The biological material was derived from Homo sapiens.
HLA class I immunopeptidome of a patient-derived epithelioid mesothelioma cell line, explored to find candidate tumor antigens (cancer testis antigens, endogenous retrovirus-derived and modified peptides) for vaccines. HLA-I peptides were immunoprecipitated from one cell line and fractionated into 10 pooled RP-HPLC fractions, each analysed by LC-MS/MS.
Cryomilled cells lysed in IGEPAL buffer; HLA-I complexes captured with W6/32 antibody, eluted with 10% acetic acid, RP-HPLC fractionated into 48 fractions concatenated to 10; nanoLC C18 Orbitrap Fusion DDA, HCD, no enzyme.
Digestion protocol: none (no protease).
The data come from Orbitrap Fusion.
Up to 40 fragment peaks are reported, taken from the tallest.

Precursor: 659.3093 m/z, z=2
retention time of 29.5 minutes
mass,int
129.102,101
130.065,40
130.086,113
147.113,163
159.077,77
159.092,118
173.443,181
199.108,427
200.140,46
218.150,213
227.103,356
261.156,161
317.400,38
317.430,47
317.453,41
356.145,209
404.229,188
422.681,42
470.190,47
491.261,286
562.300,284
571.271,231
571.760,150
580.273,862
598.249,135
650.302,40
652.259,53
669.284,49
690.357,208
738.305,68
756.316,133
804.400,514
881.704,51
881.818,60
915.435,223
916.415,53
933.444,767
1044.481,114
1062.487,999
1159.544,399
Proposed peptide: GTPEENQASWAK
Probability: 0.99
Modifications: none; Chemical formula: C56H84N16O21; Calculated mass: 1316.5997 Da; Intensity explained: 91%; Protein match: Jupiter microtubule associated homolog 1 (JPT1, Q9UK76); Protein positions: 53-64; Species: Homo sapiens; Neutral mass: 1316.604 Da; Order taken from the database: G1-T2
Assignments: y9 1062.487 | y10^2 580.273 | y8 933.444 | y7 804.400 | internal TP 199.108 | y10 1159.544 | internal PE 227.103 | y4 491.261 | y5 562.300 | y10-H2O^2 571.271 | y8-H2O 915.435 | y2 218.150 | internal PEE 356.145 | y6 690.357 | y3 404.229 | y1 147.113 | y10-NH3^2 571.760 | internal PEENQ 598.249 | b7 756.316 | immonium W 159.092 | y9-H2O 1044.481 | y1-NH3 130.086 | y1-H2O 129.102 | b2 159.077 | b7-H2O 738.305 | y8-NH3 916.415 | internal PEENQA 669.284 | internal PEEN 470.190 | y2-H2O 200.140 | parent-H2O^2 650.302